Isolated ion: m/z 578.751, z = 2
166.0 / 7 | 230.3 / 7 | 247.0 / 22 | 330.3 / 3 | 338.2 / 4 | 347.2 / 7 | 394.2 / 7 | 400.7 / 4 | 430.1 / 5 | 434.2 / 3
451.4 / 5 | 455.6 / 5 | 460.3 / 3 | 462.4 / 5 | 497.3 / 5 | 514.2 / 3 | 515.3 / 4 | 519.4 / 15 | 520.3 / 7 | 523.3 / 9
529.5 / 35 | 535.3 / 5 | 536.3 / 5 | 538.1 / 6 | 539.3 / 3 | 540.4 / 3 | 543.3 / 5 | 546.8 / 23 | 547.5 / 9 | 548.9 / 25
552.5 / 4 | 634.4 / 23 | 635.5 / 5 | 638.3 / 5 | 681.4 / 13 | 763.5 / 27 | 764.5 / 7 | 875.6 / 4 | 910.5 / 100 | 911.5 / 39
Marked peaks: 347.2 is y3 +TAR; 462.4 is y4 +D; 519.4 is y5 +G; 634.4 is y6 +D; 763.5 is y7 +E; 910.5 is y8 +F; 529.5 is y9^2 +M[Oxidation]; 247.0 is b2 +VM[Oxidation]; 394.2 is b3 +F; 523.3 is b4 +E; 638.3 is b5 +D; 330.3 is y3-NH3; 520.3 is y5 M+1; 635.5 is y6 M+1; 764.5 is y7 M+1
Match: VM[Oxidation]FEDGDTAR
Probability: 99%
Alternatives: none
PTMs: oxidation on M2 | Chemical formula: C47H73N13O19S | Calculated mass: 1155.4866 Da | Explained intensity: 58% | Bond coverage: 7 of 9 | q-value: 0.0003 | Residues the ladder does not order: T8-R10

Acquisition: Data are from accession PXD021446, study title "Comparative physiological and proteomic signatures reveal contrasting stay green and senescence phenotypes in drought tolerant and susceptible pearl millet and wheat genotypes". Species in the dataset: Triticum aestivum and [Pennisetum] glaucum subsp. monodii. The sample: extract: total protein, SDS-PAGE pre-fractionated, in-gel tryptic digest. The protease used was trypsin. Fragmentation by CID; spectra measured on LTQ Orbitrap Elite. Fragment tolerance: 0.5 m/z.